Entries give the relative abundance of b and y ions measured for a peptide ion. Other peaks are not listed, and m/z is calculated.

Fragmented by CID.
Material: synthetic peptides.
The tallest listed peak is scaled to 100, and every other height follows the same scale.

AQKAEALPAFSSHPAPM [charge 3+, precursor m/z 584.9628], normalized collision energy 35
200.103 1 b2
200.121 1 b4 2+
247.111 17 y2
300.161 1 b6 2+
318.148 1 y3
320.150 1 y6 2+
328.198 2 b3
356.703 9 b7 2+
363.666 1 y7 2+
399.235 3 b4
405.229 5 b8 2+
415.201 14 y4
437.200 11 y8 2+
440.748 21 b9 2+
514.282 34 b10 2+
521.245 100 y10 2+
528.278 16 b5
552.260 6 y5
557.798 35 b11 2+
577.787 5 y11 2+
599.315 5 b6
601.314 2 b12 2+
613.305 3 y12 2+
639.292 17 y6
669.844 10 b13 2+
677.827 1 y13 2+
712.399 46 b7
713.345 20 y14 2+
718.370 4 b14 2+
726.324 28 y7
753.889 89 b15 2+
777.393 6 y15 2+
802.415 3 b16 2+
809.452 2 b8
841.422 1 y16 2+
873.392 11 y8
880.489 5 b9
944.429 5 y9
1027.557 1 b10
1041.482 7 y10
1201.621 1 b12
1338.680 1 b13

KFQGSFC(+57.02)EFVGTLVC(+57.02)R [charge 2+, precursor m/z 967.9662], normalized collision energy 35
276.171 2 b2
335.150 9 y2
404.229 4 b3
434.218 10 y3
461.251 2 b4
476.258 1 y8 2+
492.716 1 b8 2+
547.302 17 y4
548.283 7 b5
566.250 1 b9 2+
620.794 2 y10 2+
644.295 1 b11 2+
648.350 12 y5
694.328 1 y11 2+
694.819 1 b12 2+
695.351 7 b6
705.371 100 y6
751.361 1 b13 2+
766.355 1 y13 2+
804.440 37 y7
830.385 11 y14 2+
855.382 8 b7
903.919 14 y15 2+
951.508 53 y8
984.424 8 b8
1080.551 27 y9
1131.493 10 b9
1230.561 32 b10
1240.581 48 y10
1287.583 5 b11
1387.650 29 y11
1388.630 24 b12
1474.682 16 y12
1501.714 6 b13
1531.703 46 y13
1600.783 9 b14
1659.762 12 y14
1760.813 4 b15
1806.830 10 y15

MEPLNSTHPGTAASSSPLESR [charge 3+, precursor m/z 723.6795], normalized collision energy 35
261.090 4 b2
262.151 1 y2
301.169 1 y5 2+
344.685 1 y6 2+
358.143 1 b3
388.201 1 y7 2+
391.194 1 y3
431.717 1 y8 2+
455.708 1 b8 2+
467.235 1 y9 2+
471.227 1 b4
504.234 1 b9 2+
504.278 1 y4
553.278 1 y11 2+
581.789 1 y12 2+
583.269 1 b11 2+
585.270 1 b5
601.330 6 y5
618.788 2 b12 2+
630.315 4 y13 2+
654.306 4 b13 2+
672.302 1 b6
688.362 4 y6
697.822 3 b14 2+
698.844 2 y14 2+
741.338 1 b15 2+
749.368 2 y15 2+
773.350 1 b7
775.394 5 y7
784.854 3 b16 2+
792.884 4 y16 2+
833.380 1 b17 2+
849.906 9 y17 2+
862.427 4 y8
906.448 3 y18 2+
910.409 2 b8
933.464 2 y9
954.974 100 y19 2+
997.960 1 b20 2+
1004.501 1 y10
1007.461 1 b9
1019.495 3 y20 2+
1064.483 1 b10
1105.548 1 y11
1162.570 1 y12
1165.531 1 b11
1236.568 1 b12
1259.623 1 y13
1307.605 1 b13
1394.637 1 b14
1396.682 1 y14
1568.701 1 b16

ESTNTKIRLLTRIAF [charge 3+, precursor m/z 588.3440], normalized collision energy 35
166.086 2 y1
217.082 2 b2
237.123 6 y2
304.182 1 y5 2+
318.130 1 b3
331.161 1 b6 2+
350.207 4 y3
417.266 4 y7 2+
432.173 4 b4
465.754 13 b8 2+
495.316 73 y8 2+
506.309 88 y4
522.296 14 b9 2+
551.858 49 y9 2+
578.838 89 b10 2+
607.356 50 y5
615.906 88 y10 2+
629.362 4 b11 2+
661.315 5 b6
666.430 100 y11 2+
707.412 9 b12 2+
720.440 19 y6
723.451 82 y12 2+
773.975 68 y13 2+
774.399 68 b7
799.473 69 b14 2+
817.491 13 y14 2+
833.524 18 y7
930.500 1 b8
989.625 1 y8
1043.584 1 b9
1102.709 1 y9
1156.668 1 b10
1331.852 1 y11

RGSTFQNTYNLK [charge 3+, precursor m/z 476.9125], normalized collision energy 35
147.113 3 y1
214.130 1 b2
260.197 5 y2
269.155 1 y4 2+
275.143 26 b5 2+
301.162 2 b3
319.679 6 y5 2+
339.172 91 b6 2+
374.240 8 y3
376.701 20 y6 2+
396.193 19 b7 2+
402.210 38 b4
440.730 60 y7 2+
446.717 55 b8 2+
514.264 4 y8 2+
528.249 5 b9 2+
537.303 50 y4
549.278 100 b5
585.270 6 b10 2+
608.304 2 y10 2+
638.351 21 y5
641.812 15 b11 2+
677.337 22 b6
752.394 52 y6
791.379 7 b7
880.452 8 y7
892.427 1 b8
1169.533 1 b10

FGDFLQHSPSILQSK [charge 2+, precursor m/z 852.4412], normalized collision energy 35
320.124 10 b3
362.203 9 y3
423.201 1 b7 2+
430.248 1 y8 2+
467.193 5 b4
475.287 26 y4
498.777 7 y9 2+
515.243 1 b9 2+
558.759 1 b10 2+
562.807 3 y10 2+
580.277 14 b5
588.372 7 y5
615.301 4 b11 2+
619.349 5 y11 2+
671.843 3 b12 2+
675.404 7 y6
692.883 56 y12 2+
708.335 13 b6
735.872 5 b13 2+
750.396 13 y13 2+
772.456 81 y7
778.907 6 y14 2+
779.388 9 b14 2+
845.394 28 b7
859.488 42 y8
932.426 57 b8
996.547 100 y9
1029.479 2 b9
1116.511 6 b10
1124.606 25 y10
1229.595 29 b11
1237.690 12 y11
1342.679 33 b12
1384.758 1 y12
1470.738 26 b13
1499.785 1 y13
1556.807 1 y14
1557.770 4 b14

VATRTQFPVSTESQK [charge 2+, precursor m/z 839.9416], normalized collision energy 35
275.171 1 y2
362.203 16 y3
428.262 6 b4
438.227 1 y8 2+
451.248 2 b8 2+
491.246 6 y4
500.782 2 b9 2+
529.309 4 b5
544.298 1 b10 2+
592.294 13 y5
626.314 3 y11 2+
657.368 23 b6
659.344 3 b12 2+
679.326 38 y6
702.859 3 b13 2+
704.365 5 y12 2+
754.889 14 y13 2+
766.889 5 b14 2+
778.394 4 y7
790.407 8 y14 2+
804.436 100 b7
875.447 67 y8
901.489 5 b8
1000.557 71 b9
1022.515 19 y9
1087.589 25 b10
1150.574 2 y10
1188.637 17 b11
1251.622 10 y11
1317.680 54 b12
1404.712 19 b13
1407.723 1 y12
1508.770 1 y13
1532.770 19 b14
1579.807 1 y14

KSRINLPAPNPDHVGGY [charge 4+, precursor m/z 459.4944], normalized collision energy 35
162.445 1 b4 3+
182.081 7 y1
200.459 1 b5 3+
216.134 1 b2
238.154 1 b6 3+
239.103 1 y2
243.163 1 b4 2+
270.505 1 b7 3+
294.184 1 b8 3+
296.124 1 y3
300.185 1 b5 2+
324.143 1 y6 2+
326.535 5 b9 3+
356.727 1 b6 2+
364.549 49 b10 3+
372.669 56 y7 2+
395.193 1 y4
396.900 1 b11 3+
405.253 3 b7 2+
435.242 3 b12 3+
440.772 100 b8 2+
478.217 12 y9 2+
480.928 3 b13 3+
485.319 1 b4
489.298 26 b9 2+
513.951 5 b14 3+
532.251 1 y5
532.958 6 b15 3+
540.615 1 y15 3+
546.320 90 b10 2+
562.262 1 y11 2+
569.625 1 y16 3+
599.362 11 b5
647.278 4 y6
652.359 1 b12 2+
712.446 1 b6
720.889 1 b13 2+
732.367 2 y14 2+
744.331 48 y7
770.423 1 b14 2+
809.499 1 b7
810.418 1 y15 2+
827.445 1 b16 2+
853.934 1 y16 2+
858.374 1 y8
880.536 1 b8
955.427 1 y9

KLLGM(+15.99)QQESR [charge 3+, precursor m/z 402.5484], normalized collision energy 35
175.119 3 y1
178.139 1 b3 2+
196.100 1 y3 2+
242.186 19 b2
260.130 2 y4 2+
262.151 12 y2
280.167 6 b5 2+
324.159 11 y5 2+
344.197 10 b6 2+
355.270 23 b3
391.194 100 y3
397.677 1 y6 2+
408.226 4 b7 2+
412.292 5 b4
426.187 31 y7 2+
472.747 6 b8 2+
482.729 23 y8 2+
516.263 2 b9 2+
519.252 15 y4
539.271 46 y9 2+
559.327 10 b5
647.311 5 y5
687.386 3 b6
794.346 1 y6
815.444 1 b7
851.368 1 y7
944.487 1 b8

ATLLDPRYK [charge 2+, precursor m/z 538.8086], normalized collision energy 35
173.092 1 b2
282.169 2 y4 2+
286.176 5 b3
310.176 1 y2
339.682 1 y5 2+
384.224 1 b7 2+
396.224 5 y6 2+
399.260 5 b4
452.766 35 y7 2+
465.756 1 b8 2+
466.277 1 y3
503.290 9 y8 2+
514.287 20 b5
563.330 100 y4
611.340 1 b6
678.357 15 y5
767.441 1 b7
791.441 12 y6
904.525 5 y7
930.504 2 b8
1005.573 1 y8